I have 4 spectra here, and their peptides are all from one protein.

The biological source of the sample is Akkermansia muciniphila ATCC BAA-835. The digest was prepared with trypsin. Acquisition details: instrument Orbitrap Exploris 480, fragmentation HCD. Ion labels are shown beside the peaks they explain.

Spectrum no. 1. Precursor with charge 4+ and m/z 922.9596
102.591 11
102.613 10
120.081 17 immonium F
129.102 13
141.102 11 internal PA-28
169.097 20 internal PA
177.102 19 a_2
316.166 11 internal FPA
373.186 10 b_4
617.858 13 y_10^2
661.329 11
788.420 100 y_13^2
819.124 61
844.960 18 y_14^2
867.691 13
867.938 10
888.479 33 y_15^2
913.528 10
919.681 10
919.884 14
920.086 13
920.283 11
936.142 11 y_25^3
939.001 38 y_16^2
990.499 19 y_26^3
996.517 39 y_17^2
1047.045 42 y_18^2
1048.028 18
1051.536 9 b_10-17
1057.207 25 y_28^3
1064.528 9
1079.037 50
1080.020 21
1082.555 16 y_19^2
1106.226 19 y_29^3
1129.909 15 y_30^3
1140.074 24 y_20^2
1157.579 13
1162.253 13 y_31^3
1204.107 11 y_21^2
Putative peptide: GFPAFSIYGKDVQDATDTSIPEDVAEKILRFCR
ID confidence: very likely, 90%
Close rivals: n/a

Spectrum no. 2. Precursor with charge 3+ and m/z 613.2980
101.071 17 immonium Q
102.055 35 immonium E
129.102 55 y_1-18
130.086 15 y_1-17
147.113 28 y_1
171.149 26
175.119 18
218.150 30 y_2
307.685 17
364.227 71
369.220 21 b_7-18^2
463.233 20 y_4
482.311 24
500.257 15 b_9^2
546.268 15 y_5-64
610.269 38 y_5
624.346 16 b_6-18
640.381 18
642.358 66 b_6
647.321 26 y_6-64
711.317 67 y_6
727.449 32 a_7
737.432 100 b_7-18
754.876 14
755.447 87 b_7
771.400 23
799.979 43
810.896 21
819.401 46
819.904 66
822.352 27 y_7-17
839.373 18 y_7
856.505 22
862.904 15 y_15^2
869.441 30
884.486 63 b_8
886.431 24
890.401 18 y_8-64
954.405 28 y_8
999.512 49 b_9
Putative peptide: LGVRESLEDQTM[Oxidation]NMAK
ID confidence: very likely, 85%
Close rivals: LGVRESLEDQTMNM[Oxidation]AK, long shot, 15%

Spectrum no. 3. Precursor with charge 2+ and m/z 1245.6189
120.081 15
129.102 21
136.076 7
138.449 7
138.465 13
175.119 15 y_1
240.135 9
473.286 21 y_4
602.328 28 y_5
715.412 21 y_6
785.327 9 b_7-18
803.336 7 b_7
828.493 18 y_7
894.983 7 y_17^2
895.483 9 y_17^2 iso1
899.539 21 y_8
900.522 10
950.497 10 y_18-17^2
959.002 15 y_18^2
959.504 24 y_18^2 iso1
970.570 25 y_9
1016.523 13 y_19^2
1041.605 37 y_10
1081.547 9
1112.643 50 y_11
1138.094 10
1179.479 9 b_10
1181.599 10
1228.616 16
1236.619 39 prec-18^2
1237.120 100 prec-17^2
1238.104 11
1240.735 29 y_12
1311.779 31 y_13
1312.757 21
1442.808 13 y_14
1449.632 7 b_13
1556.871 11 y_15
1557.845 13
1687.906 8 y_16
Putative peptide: ESLEDQTMNMAKAAAALIEANIR
ID confidence: near certain, 99%
Close rivals: n/a

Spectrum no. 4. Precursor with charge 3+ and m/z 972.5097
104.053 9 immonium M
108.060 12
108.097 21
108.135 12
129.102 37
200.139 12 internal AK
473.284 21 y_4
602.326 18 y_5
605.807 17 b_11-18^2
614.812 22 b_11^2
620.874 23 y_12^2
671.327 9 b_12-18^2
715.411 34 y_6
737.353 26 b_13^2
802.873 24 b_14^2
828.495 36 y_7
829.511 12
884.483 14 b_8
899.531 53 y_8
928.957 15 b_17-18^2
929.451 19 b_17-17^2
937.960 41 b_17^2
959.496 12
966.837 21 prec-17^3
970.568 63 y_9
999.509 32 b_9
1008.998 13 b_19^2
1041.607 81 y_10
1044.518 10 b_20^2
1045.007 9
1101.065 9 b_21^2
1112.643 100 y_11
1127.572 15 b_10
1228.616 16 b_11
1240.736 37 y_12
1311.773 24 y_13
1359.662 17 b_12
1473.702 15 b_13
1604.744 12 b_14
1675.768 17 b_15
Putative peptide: LGVRESLEDQTMNMAKAAAALIEANIR
ID confidence: near certain, 99%
Close rivals: n/a

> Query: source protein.
L-fucose isomerase (fucI, B2UN39).

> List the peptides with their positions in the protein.
LGVRESLEDQTMNMAK (19-34), LGVRESLEDQTMNMAKAAAALIEANIR (19-45), ESLEDQTMNMAKAAAALIEANIR (23-45), GFPAFSIYGKDVQDATDTSIPEDVAEKILRFCR (131-163).

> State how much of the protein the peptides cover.
Coverage = 60/592 residues = 10%.